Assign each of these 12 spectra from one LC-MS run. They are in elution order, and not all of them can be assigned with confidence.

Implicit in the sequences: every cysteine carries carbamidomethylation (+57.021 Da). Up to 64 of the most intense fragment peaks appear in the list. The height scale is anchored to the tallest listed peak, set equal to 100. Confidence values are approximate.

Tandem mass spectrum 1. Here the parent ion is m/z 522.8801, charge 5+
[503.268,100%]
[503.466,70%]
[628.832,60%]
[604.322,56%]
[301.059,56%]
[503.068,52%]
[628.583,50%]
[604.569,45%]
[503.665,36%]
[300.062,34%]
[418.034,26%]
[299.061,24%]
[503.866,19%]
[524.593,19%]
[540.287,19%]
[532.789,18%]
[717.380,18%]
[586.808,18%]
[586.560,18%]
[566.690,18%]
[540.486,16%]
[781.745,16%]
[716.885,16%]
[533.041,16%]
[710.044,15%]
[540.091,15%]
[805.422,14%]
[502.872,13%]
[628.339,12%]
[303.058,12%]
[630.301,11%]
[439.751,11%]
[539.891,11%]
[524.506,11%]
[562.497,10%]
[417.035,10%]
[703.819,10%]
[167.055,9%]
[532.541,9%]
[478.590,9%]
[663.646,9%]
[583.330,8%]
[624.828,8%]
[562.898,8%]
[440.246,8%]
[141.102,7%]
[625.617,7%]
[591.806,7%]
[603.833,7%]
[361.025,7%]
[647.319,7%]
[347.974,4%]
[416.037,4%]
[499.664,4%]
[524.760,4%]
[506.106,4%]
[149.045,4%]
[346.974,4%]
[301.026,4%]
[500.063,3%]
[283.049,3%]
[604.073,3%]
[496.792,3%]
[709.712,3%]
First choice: VPASQPRPESKPESQIPPQ(deam)RPQR (35%); else VPASQPRPESKPESQIPPQRPQ(deam)R (35%); else VPASQPRPESKPESQ(deam)IPPQRPQR (15%); else VPASQ(deam)PRPESKPESQIPPQRPQR (5%)
Positional isomers that this scan does not fully resolve.
Marked peaks for the leading candidate:
* 440.25 = y7^2
* 478.59 = y12^3
* 496.79 = y8^2
* 503.07 = y22^5
* 503.27 = y22^5 iso1
* 503.47 = y22^5 iso2
* 503.67 = y22^5 iso3
* 540.29 = b15^3
* 604.32 = y10^2
* 628.83 = b12-H2O^2
* 710.04 = y18^3
* 717.38 = y12^2
* 781.75 = y20^3
* 805.42 = y21^3

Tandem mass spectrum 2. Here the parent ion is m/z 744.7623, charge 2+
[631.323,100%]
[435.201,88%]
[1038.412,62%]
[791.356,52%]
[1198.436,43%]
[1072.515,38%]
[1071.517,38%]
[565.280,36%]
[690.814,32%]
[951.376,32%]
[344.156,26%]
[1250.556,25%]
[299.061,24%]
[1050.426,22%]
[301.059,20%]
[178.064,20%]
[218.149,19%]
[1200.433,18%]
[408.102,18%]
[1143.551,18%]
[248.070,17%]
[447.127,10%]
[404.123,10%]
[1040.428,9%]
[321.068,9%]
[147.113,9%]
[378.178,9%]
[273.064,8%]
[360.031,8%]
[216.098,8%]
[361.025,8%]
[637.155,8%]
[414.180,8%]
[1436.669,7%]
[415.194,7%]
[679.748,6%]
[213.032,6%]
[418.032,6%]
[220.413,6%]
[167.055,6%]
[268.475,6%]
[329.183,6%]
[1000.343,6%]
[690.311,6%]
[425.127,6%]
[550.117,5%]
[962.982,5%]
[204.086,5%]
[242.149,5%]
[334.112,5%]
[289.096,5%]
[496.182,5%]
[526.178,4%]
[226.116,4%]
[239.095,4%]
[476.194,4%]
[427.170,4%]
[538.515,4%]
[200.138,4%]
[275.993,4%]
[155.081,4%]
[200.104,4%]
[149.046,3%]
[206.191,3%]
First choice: (carb)-SCCSCCPVGCAK (99%)
Theoretical neutral mass: 1487.5084 Da | Cleavages seen: 10 of 11
Marked peaks:
* 147.11 = y1
* 200.14 = y2-H2O
* 218.15 = y2
* 248.07 = CS internal
* 273.06 = b2-H2O
* 289.10 = GCA internal
* 321.07 = CC internal
* 378.18 = y3
* 408.10 = CCS internal
* 414.18 = CPVG internal
* 435.20 = y4
* 476.19 = y8^2
* 631.32 = y6
* 679.75 = y11^2
* 791.36 = y7
* 951.38 = y8
* 1038.41 = y9
* 1198.44 = y10

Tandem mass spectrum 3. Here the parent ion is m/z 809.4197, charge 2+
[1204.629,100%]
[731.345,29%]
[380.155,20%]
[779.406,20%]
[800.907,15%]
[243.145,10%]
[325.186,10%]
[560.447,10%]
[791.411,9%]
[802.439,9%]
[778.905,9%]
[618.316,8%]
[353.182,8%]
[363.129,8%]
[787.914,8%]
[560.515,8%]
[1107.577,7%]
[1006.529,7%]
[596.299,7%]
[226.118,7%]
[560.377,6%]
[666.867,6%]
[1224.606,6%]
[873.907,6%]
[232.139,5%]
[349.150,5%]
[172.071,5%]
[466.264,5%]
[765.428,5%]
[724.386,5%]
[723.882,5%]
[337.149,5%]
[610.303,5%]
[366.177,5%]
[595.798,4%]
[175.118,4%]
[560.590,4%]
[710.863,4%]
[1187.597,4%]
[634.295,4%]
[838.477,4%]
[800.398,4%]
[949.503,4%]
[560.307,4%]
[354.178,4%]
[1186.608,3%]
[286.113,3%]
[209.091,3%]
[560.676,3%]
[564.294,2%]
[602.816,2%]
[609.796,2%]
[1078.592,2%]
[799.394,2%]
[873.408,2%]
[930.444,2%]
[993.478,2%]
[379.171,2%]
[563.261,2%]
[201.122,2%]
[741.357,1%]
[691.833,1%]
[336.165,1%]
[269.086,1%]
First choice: (carb)-QNKPTGFALGSIEGR (99%)
Theoretical neutral mass: 1616.8271 Da | Cleavages seen: 10 of 14
Marked peaks:
* 172.07 = b1
* 175.12 = y1
* 201.12 = SI internal
* 232.14 = y2
* 243.15 = NK internal
* 269.09 = b2-NH3
* 286.11 = b2
* 602.82 = y12^2
* 618.32 = y6
* 666.87 = y13^2
* 723.88 = y14^2
* 724.39 = y14^2 iso1
* 800.40 = prec-H2O^2
* 800.91 = prec-NH3^2
* 802.44 = y8
* 949.50 = y9
* 1006.53 = y10
* 1107.58 = y11
* 1186.61 = y12-H2O
* 1187.60 = y12-NH3
* 1204.63 = y12

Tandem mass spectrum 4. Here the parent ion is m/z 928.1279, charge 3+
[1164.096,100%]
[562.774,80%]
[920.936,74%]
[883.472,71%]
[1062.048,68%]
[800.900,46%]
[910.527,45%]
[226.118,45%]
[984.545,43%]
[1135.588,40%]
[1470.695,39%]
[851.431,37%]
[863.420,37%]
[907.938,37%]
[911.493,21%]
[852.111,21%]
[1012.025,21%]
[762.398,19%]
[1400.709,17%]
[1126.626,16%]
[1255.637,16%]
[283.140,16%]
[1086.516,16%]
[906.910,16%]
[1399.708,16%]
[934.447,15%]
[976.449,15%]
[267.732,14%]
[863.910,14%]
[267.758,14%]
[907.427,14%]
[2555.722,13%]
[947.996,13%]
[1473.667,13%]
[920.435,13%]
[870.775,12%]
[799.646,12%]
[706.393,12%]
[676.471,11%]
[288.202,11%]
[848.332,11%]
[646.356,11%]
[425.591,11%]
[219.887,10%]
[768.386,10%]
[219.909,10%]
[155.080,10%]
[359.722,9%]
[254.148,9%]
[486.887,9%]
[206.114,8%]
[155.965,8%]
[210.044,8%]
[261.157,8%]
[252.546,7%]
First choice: DGGPQGFTQQPLRPNLVETSCPNIR at M+1 (85%)
Theoretical neutral mass: 2780.3664 Da | Cleavages seen: 6 of 24
Marked peaks:
* 283.14 = GPQ internal
* 288.20 = y2
* 883.47 = y15^2
* 976.45 = y8
* 1135.59 = y19^2
* 1164.10 = y20^2
* 1399.71 = y12
* 1400.71 = y12 iso1

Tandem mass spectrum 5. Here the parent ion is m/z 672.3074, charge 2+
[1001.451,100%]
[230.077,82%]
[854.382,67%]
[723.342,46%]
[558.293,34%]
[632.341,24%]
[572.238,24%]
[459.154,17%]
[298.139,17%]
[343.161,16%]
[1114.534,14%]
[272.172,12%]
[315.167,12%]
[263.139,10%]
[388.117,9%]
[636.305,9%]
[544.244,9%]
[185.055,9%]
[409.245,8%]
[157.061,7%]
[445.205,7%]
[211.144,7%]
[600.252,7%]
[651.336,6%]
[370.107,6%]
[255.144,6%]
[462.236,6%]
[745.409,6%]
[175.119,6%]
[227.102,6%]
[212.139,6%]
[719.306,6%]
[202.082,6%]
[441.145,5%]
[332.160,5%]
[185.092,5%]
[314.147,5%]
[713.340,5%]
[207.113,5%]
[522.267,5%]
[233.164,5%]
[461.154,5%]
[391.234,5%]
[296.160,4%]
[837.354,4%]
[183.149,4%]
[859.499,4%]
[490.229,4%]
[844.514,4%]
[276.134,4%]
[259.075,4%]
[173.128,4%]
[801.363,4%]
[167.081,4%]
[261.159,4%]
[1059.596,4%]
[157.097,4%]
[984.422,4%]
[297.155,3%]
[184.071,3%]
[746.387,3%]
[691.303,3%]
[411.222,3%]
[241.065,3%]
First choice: N(deam)NIFMSNSYPR (50%); else NN(deam)IFMSNSYPR (45%)
Positional isomers that this scan does not fully resolve.
Marked peaks for the leading candidate:
* 175.12 = y1
* 202.08 = a2
* 230.08 = b2
* 233.16 = IF-CO internal
* 255.14 = y2-NH3
* 261.16 = IF internal
* 272.17 = y2
* 315.17 = a3
* 343.16 = b3
* 462.24 = a4
* 490.23 = b4
* 522.27 = y4
* 636.31 = y5
* 723.34 = y6
* 837.35 = y7-NH3
* 854.38 = y7
* 984.42 = y8-NH3
* 1001.45 = y8
* 1114.53 = y9

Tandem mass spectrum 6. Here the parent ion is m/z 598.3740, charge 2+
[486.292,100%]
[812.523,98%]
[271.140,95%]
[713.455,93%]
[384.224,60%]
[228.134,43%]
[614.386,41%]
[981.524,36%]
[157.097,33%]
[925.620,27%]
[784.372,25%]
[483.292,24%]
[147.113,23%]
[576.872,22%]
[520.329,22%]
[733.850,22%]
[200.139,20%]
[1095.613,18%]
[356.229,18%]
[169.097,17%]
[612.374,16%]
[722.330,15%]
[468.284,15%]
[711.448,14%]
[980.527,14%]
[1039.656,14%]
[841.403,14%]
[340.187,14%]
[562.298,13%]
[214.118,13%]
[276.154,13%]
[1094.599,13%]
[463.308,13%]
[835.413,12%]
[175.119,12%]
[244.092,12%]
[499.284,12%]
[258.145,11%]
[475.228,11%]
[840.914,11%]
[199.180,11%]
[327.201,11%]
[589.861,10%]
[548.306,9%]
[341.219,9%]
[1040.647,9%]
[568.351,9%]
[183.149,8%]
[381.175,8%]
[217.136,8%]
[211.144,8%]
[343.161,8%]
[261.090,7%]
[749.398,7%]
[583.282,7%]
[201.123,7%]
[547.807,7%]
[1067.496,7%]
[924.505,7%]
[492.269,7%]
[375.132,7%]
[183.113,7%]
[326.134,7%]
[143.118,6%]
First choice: (carb)-LNLVVKPLEK (99%)
Theoretical neutral mass: 1194.7336 Da | Cleavages seen: 8 of 9
Marked peaks:
* 147.11 = y1
* 157.10 = b1
* 183.15 = PL-CO internal
* 200.14 = NL-CO internal
* 211.14 = PL internal
* 228.13 = NL internal
* 258.15 = y2-H2O
* 271.14 = b2
* 276.15 = y2
* 327.20 = NLV internal
* 340.19 = PLE internal
* 356.23 = a3
* 384.22 = b3
* 463.31 = y8^2
* 468.28 = y4-H2O
* 483.29 = b4
* 486.29 = y4
* 520.33 = y9^2
* 589.86 = prec-NH3^2
* 614.39 = y5
* 713.46 = y6
* 812.52 = y7
* 1039.66 = y9

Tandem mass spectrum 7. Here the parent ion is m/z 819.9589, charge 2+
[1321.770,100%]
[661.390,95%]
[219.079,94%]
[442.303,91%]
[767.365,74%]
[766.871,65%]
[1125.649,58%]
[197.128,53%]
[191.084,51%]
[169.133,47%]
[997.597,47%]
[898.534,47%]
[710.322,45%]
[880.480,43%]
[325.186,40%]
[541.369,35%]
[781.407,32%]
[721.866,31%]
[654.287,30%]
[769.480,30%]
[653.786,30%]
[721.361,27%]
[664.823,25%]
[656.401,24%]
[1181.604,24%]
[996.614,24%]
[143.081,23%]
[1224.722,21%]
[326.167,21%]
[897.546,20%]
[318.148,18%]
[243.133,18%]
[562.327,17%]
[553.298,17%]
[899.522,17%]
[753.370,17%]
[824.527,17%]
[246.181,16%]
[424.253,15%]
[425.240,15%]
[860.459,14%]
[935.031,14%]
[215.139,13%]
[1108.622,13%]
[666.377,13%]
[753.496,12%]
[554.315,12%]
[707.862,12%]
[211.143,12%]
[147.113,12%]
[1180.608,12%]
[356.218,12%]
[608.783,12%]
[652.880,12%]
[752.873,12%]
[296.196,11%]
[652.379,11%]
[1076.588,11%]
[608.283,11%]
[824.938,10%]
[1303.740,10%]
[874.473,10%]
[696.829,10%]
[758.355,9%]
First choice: SMVPVQVQ(deam)LDVPVVK (98%)
Theoretical neutral mass: 1637.9062 Da | Cleavages seen: 11 of 14
Marked peaks:
* 147.11 = y1
* 169.13 = VP-CO internal
* 191.08 = a2
* 197.13 = VP internal
* 215.14 = Q(deam)L-CO internal
* 219.08 = b2
* 243.13 = Q(deam)L internal
* 246.18 = y2
* 296.20 = VPV internal
* 318.15 = b3
* 325.19 = PVQ internal
* 424.25 = VPVQ internal
* 425.24 = LDVP internal
* 442.30 = y4
* 541.37 = y5
* 553.30 = PVQVQ(deam) internal
* 652.38 = y12-H2O^2
* 652.88 = y12-NH3^2
* 656.40 = y6
* 661.39 = y12^2
* 666.38 = PVQVQ(deam)L internal
* 769.48 = y7
* 997.60 = y9
* 1108.62 = y10-NH3
* 1125.65 = y10
* 1224.72 = y11
* 1321.77 = y12

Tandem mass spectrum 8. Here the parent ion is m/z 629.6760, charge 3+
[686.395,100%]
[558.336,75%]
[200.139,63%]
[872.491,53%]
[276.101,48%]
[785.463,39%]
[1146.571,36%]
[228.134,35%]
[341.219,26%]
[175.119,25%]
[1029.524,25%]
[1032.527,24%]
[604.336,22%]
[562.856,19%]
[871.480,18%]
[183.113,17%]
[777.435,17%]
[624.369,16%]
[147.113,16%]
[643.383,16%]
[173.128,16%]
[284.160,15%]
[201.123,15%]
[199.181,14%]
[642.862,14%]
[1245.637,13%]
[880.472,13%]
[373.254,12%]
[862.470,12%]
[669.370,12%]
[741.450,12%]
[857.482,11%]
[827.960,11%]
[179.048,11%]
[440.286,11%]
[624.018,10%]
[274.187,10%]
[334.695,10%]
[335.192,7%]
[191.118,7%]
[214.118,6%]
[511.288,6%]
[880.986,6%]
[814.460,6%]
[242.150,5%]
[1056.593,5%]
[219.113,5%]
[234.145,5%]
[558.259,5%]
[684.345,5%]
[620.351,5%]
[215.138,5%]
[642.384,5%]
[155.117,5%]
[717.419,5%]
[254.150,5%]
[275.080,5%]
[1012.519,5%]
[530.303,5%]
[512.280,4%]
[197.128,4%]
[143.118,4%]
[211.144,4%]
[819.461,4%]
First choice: NLLTSLVNCSVQGQVVR (99%)
Theoretical neutral mass: 1886.0044 Da | Cleavages seen: 12 of 16
Marked peaks:
* 173.13 = SL-CO internal
* 175.12 = y1
* 183.11 = SL-H2O internal
* 197.13 = LT-H2O internal
* 200.14 = a2
* 201.12 = SL internal
* 214.12 = VN internal
* 215.14 = LT internal
* 228.13 = b2
* 274.19 = y2
* 275.08 = NC internal
* 341.22 = b3
* 373.25 = y3
* 511.29 = b5-H2O
* 558.34 = y5
* 624.37 = b6-H2O
* 642.38 = b6
* 669.37 = y6-NH3
* 686.40 = y6
* 741.45 = b7
* 785.46 = y7
* 872.49 = y8
* 1032.53 = y9
* 1146.57 = y10
* 1245.64 = y11

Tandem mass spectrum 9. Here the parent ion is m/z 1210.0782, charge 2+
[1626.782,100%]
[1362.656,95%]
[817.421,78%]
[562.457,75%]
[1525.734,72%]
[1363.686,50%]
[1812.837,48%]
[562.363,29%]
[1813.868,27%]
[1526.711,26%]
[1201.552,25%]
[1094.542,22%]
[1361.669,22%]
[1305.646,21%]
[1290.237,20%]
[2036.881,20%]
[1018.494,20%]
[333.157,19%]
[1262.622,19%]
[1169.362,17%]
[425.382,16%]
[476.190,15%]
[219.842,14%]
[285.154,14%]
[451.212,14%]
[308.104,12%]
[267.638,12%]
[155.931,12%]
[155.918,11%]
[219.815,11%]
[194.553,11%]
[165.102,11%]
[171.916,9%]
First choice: FCSVLWTYGSSLSNPLNCSVK (90%)
Theoretical neutral mass: 2418.1348 Da | Cleavages seen: 9 of 20
Marked peaks:
* 308.10 = b2
* 476.19 = b4-H2O
* 817.42 = y7
* 1018.49 = y9
* 1201.55 = b10
* 1305.65 = y12
* 1362.66 = y13
* 1525.73 = y14
* 1626.78 = y15
* 1812.84 = b16

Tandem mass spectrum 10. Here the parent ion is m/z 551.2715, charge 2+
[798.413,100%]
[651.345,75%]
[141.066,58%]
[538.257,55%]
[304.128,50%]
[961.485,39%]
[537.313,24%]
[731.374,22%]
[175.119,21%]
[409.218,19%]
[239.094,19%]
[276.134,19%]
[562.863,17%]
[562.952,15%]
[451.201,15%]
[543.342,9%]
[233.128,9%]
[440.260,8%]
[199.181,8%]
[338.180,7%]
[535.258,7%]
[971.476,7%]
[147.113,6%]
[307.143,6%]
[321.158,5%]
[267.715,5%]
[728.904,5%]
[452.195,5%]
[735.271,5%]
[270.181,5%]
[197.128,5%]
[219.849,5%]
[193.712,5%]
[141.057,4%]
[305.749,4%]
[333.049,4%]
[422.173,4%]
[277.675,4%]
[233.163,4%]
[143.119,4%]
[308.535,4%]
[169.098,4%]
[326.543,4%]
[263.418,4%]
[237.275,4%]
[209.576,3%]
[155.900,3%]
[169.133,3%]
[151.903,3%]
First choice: (carb)-PYFLEAYR (99%)
Theoretical neutral mass: 1100.5291 Da | Cleavages seen: 7 of 7
Marked peaks:
* 141.07 = b1
* 175.12 = y1
* 276.13 = a2
* 304.13 = b2
* 321.16 = y2-NH3
* 338.18 = y2
* 409.22 = y3
* 451.20 = b3
* 538.26 = y4
* 651.35 = y5
* 798.41 = y6

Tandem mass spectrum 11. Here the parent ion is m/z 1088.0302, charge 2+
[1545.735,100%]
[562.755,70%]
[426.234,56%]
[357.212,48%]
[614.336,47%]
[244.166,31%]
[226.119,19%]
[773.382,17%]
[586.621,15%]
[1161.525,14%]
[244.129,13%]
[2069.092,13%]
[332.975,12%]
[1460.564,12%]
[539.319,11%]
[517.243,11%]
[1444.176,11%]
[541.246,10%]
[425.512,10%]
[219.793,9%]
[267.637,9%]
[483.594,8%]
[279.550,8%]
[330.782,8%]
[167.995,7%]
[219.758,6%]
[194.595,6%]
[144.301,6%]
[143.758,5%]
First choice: (carb)-SLLCLPSSISCAQTPCIPK (90%)
Theoretical neutral mass: 2174.0534 Da | Cleavages seen: 7 of 18
Marked peaks:
* 226.12 = b2-H2O
* 244.13 = b2
* 244.17 = y2
* 357.21 = b3
* 517.24 = b4
* 614.34 = y5
* 1161.53 = y10
* 1545.74 = y14

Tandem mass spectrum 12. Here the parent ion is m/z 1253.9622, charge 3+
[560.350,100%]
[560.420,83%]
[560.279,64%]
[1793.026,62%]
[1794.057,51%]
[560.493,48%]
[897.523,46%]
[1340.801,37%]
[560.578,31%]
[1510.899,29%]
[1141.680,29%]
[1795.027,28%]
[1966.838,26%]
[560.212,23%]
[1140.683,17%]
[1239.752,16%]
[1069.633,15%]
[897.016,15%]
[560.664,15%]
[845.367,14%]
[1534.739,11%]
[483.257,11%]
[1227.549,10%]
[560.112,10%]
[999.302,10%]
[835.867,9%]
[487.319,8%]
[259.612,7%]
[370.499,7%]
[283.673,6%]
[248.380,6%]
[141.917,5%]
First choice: APISNPGMSEAGNFGGNSFMPANGLTVAQNQVLNLIK at M+1 (55%)
Marked peaks:
* 483.26 = b5
* 487.32 = y4
* 897.02 = y17^2
* 897.52 = y17^2 iso1
* 1069.63 = y9
* 1140.68 = y10
* 1141.68 = y10 iso1
* 1239.75 = y11
* 1340.80 = y12
* 1510.90 = y14
* 1793.03 = y17
* 1966.84 = b20

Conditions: Material from Homo sapiens was analysed. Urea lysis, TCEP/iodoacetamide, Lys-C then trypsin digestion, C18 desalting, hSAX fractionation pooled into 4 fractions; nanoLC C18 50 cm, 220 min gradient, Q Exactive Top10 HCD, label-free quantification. Conditions of this sample: strain: NB4; material: cells; medium: RPMI-1640; method: label-free nanoLC-MS/MS, Q Exactive, Top10 HCD. Cleaved with trypsin. Fragmentation was done with HCD.